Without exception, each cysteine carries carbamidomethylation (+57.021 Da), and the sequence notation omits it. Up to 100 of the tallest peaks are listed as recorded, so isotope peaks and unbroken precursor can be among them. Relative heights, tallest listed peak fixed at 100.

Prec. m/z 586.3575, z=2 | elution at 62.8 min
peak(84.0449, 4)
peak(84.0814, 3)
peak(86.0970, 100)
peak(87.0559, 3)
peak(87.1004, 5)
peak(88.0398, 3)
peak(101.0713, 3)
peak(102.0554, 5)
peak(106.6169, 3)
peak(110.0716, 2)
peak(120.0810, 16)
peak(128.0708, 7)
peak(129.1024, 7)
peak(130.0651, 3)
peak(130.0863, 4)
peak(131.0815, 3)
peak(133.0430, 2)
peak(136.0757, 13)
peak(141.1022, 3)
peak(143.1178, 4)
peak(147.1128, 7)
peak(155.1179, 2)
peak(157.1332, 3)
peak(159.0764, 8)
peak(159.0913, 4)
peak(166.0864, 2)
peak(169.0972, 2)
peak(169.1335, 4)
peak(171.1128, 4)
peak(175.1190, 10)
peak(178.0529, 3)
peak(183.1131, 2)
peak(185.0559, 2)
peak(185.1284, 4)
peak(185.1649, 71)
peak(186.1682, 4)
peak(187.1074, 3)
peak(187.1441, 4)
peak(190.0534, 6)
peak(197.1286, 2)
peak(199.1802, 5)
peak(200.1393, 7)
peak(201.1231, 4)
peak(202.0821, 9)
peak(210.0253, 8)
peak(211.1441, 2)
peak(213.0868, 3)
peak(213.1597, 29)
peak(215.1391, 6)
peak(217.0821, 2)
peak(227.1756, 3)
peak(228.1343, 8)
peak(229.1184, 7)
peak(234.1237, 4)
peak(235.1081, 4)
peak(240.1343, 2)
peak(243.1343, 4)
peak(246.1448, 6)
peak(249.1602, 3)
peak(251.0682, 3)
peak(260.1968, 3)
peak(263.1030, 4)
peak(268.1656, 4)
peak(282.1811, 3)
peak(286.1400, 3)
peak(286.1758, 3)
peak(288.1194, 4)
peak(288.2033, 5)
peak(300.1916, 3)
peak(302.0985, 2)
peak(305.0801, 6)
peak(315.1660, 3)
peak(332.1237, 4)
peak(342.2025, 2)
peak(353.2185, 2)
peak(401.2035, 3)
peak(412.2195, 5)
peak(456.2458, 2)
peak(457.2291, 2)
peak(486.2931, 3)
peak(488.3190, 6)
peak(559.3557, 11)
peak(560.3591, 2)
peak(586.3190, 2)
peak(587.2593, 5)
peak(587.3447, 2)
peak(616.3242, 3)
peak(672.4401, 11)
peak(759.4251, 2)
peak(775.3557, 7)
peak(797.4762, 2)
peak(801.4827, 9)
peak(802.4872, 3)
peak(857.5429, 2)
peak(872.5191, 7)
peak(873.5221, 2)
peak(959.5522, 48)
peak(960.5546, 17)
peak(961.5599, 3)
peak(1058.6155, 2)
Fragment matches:
y1 175.1190
y2 288.2033
y4 488.3190
y5 559.3557
y6 672.4401
y7 801.4827
y8 872.5191
y9 959.5522
y10 1058.6155
b2 213.1597
b3 300.1916
b3-H2O 282.1811
b4-H2O 353.2185
a2 185.1649
int(SA-CO) 131.0815
int(LA-CO) 157.1332
int(SA) 159.0764
int(VS-H2O) 169.0972
int(TV-H2O) 183.1131
int(LA) 185.1284
int(VS) 187.1074
int(TV) 201.1231
int(EL-CO) 215.1391
int(EL) 243.1343
int(LAT-H2O) 268.1656
int(LAT) 286.1758
int(SAE) 288.1194
int(SAEL) 401.2035
immonium E-H2O 84.0449
immonium L/I 86.0970
immonium E 102.0554
immonium L/I M+1 87.1004
a2 M+1 186.1682
y5 M+1 560.3591
y7 M+1 802.4872
y8 M+1 873.5221
y9 M+1 960.5546
y9 M+2 961.5599
Candidate peptides:
#1 IVSAELATVLR, probability 0.99
Elemental formula: C52H94N14O16
Theoretical neutral mass: 1170.6972 Da
Mass error: +2.7 ppm
Backbone bonds with an ion: 9 of 10
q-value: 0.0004
Organism: Porites lobata

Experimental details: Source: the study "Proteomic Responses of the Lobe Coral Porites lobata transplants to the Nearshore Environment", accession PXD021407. Species: Porites lobata. The sample: material: coral fragment; extract: host S9 post-mitochondrial protein fraction, tryptic digest. The protein sample was treated with trypsin for digestion. Note that the data were acquired on Q Exactive with HCD fragmentation.